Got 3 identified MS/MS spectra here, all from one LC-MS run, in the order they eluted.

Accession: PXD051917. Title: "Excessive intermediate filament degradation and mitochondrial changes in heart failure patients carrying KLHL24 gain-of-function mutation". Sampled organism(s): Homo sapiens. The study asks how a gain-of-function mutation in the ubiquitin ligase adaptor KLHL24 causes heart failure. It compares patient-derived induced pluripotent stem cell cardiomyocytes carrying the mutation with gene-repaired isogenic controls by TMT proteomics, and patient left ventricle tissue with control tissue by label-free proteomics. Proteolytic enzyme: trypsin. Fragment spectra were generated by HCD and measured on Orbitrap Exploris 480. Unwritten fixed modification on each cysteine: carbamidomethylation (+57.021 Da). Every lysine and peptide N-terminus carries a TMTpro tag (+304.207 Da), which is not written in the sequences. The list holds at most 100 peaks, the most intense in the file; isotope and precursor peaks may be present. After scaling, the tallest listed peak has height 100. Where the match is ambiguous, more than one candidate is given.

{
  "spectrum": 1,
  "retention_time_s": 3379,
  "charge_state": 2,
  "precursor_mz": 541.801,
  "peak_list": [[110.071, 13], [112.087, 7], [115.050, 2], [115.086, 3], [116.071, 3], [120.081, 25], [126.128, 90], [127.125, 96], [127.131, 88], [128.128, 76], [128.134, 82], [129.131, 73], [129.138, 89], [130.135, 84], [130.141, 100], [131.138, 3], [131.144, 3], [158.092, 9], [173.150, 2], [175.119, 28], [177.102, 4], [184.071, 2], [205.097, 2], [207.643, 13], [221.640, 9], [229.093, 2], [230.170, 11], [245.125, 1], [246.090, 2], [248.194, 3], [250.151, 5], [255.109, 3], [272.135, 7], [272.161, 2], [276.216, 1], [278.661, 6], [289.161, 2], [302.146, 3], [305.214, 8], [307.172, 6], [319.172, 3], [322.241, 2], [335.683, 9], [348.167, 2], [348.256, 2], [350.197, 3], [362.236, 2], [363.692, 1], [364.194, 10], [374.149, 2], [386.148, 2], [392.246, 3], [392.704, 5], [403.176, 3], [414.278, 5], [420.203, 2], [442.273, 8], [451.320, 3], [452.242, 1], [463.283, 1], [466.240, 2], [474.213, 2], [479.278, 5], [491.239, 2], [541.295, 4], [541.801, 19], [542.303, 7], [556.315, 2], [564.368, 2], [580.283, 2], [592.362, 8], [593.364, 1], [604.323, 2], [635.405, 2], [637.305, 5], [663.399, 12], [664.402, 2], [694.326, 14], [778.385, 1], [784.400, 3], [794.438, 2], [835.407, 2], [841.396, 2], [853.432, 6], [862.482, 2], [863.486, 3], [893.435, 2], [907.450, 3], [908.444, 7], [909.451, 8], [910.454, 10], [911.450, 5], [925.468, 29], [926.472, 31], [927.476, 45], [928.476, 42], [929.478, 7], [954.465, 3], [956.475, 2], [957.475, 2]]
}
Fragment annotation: 130.141 [reporter]; 127.125 [reporter]; 126.128 [reporter]; 129.138 [reporter]; 127.131 [reporter]; 130.135 [reporter]; 128.134 [reporter]; 128.128 [reporter]; 129.131 [reporter]; 175.119 [y1]; 541.801 [prec²⁺]; 663.399 [b4]; 158.092 [y1-NH3]; 305.214 [intact tag]; 592.362 [b3]; 112.087 [immonium R-NH3]; 272.135 [y2-NH3]; 542.303 [prec²⁺ iso1]; 479.278 [b2]; 131.144 [reporter]; 392.246 [b1]; 131.138 [reporter]; 403.176 [y3-NH3]; 289.161 [y2]; 564.368 [a3]; 491.239 [y4]; 474.213 [y4-NH3]; 794.438 [b5]; 420.203 [y3]; 664.402 [b4 iso1]; 604.323 [y5]; 635.405 [a4]; 593.364 [b3 iso1]
Candidate peptides:
- SSLAMNR, 0.99
Calculated monoisotopic mass: 1081.5875 Da; Source protein: Structural maintenance of chromosomes protein 4 (SMC4, Q9NTJ3); Residues: 588-594; Species: Homo sapiens
Probably mixed in: HGGGGGGFGGGGFGSR (3+, m/z 542.27): 319.172 [y3]; 466.240 [y4]; 556.315 [b3]; 580.283 [y6]; 637.305 [y7]; 694.326 [y8]; 784.400 [b7]; 841.396 [y9]

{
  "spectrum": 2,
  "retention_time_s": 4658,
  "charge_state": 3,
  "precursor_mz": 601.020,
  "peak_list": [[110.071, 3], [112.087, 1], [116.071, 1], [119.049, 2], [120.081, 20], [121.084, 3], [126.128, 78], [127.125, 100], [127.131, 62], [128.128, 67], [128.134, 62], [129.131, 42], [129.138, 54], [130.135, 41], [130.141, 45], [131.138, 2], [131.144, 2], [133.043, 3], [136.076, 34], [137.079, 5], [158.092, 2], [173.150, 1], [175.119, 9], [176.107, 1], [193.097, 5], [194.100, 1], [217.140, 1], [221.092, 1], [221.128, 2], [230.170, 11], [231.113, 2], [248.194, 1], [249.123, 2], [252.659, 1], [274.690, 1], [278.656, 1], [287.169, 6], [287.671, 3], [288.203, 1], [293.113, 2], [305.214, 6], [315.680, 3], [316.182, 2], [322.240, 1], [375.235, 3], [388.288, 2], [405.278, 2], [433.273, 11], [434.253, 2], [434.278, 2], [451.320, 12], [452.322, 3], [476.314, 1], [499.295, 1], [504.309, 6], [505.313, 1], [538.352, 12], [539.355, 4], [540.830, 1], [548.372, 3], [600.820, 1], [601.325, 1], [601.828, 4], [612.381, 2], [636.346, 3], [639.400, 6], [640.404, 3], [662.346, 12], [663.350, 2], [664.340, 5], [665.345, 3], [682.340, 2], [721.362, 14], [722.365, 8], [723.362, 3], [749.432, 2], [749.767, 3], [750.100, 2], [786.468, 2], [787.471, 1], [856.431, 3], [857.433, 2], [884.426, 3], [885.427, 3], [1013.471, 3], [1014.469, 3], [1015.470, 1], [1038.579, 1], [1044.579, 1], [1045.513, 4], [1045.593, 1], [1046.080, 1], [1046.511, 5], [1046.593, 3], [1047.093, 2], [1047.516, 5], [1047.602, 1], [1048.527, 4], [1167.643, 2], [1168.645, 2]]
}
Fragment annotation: 127.125 [reporter]; 126.128 [reporter]; 128.128 [reporter]; 127.131 [reporter]; 128.134 [reporter]; 129.138 [reporter]; 130.141 [reporter]; 129.131 [reporter]; 130.135 [reporter]; 451.320 [y1]; 305.214 [intact tag]; 110.071 [immonium H]; 452.322 [y1 iso1]; 612.381 [b3]; 131.138 [reporter]; 131.144 [reporter]; 434.253 [b6²⁺]; 499.295 [b2]
Candidate peptides:
- HGLPSADAPSLK, 0.90
Calculated monoisotopic mass: 1800.0391 Da; Source protein: Solute carrier family 12 member 4 (SLC12A4, Q9UP95); Residues: 394-405; Species: Homo sapiens
Probably mixed in: QACGYEFTSK (3+, m/z 600.31): 504.309 [b2]; 538.352 [y2]; 639.400 [y3]; 664.340 [b3]; 721.362 [b4]; 786.468 [y4]; 884.426 [b5]; 1013.471 [b6]

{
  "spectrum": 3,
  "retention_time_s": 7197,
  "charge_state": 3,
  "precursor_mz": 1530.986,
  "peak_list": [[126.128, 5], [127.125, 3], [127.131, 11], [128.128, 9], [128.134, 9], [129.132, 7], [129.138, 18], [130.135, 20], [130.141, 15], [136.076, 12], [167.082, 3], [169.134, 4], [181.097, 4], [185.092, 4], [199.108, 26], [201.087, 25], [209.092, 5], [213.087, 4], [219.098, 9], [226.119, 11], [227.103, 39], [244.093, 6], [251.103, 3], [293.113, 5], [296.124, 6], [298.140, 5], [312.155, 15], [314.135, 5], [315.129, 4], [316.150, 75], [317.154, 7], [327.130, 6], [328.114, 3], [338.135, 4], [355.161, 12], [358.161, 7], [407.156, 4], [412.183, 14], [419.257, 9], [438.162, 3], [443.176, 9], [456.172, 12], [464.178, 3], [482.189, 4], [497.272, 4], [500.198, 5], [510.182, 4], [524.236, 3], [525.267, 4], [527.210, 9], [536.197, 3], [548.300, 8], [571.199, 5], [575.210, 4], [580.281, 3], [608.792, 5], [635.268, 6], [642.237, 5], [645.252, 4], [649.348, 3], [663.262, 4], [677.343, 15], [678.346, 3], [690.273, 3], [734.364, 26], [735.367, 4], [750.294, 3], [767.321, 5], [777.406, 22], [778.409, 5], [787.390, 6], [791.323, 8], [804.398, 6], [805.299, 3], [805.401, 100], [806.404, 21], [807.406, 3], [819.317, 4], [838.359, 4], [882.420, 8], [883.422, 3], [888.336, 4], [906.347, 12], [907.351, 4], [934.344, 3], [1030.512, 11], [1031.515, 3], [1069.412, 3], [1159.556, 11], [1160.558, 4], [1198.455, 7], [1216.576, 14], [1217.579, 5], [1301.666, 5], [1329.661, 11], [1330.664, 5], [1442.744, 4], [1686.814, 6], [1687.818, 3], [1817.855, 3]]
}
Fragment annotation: 805.401 [b5]; 316.150 [y3]; 227.103 [internal EP]; 734.364 [b4]; 199.108 [internal EP-CO]; 201.087 [y2-H2O]; 777.406 [a5]; 806.404 [b5 iso1]; 130.135 [reporter]; 129.138 [reporter]; 130.141 [reporter]; 677.343 [b3]; 312.155 [internal PVD]; 1216.576 [b9]; 412.183 [internal PQEG]; 136.076 [immonium Y]; 456.172 [internal PDNE]; 355.161 [internal PQE]; 1329.661 [b10]; 1030.512 [b7]; 1159.556 [b8]; 127.131 [reporter]; 226.119 [internal PQ]; 527.210 [internal PDNEA]; 419.257 [b1]; 443.176 [internal PSEE]; 128.128 [reporter]; 219.098 [y2]; 128.134 [reporter]; 548.300 [b2]; 317.154 [y3 iso1]; 358.161 [internal LED]; 129.132 [reporter]; 327.130 [internal PDN]; 1686.814 [b13]; 787.390 [b5-H2O]; 244.093 [internal NE]; 296.124 [internal PSE-H2O]; 1330.664 [b10 iso1]; 293.113 [internal YE]; 298.140 [y3-H2O]; 1217.579 [b9 iso1]; 314.135 [internal PSE]; 209.092 [internal EP-H2O]; 500.198 [internal PSEEG]; 778.409 [a5 iso1]; 126.128 [reporter]; 1301.666 [a10]; 407.156 [internal YQD]; 735.367 [b4 iso1]; 525.267 [internal PQEGI]; 663.262 [internal PSEEGY]; 1442.744 [b11]; 315.129 [internal QEG]; 1160.558 [b8 iso1]; 213.087 [internal DP]; 185.092 [internal PS]; 464.178 [internal GYQD]; 1031.515 [b7 iso1]; 649.348 [a3]; 127.125 [reporter]; 807.406 [b5 iso2]; 1687.818 [b13 iso1]; 536.197 [internal QDYE]; 328.114 [internal DPD]; 678.346 [b3 iso1]; 1817.855 [b14]; 690.273 [internal PDNEAY]; 524.236 [internal PVDPD]; 167.082 [internal PS-H2O]
Candidate peptides:
- NEEGAPQEGILEDMPVDPDNEAYEMPSEEGYQDYEPEA, 0.90
Calculated monoisotopic mass: 4589.9335 Da; Source protein: Alpha-synuclein (SNCA, P37840); Residues: 103-140; Species: Homo sapiens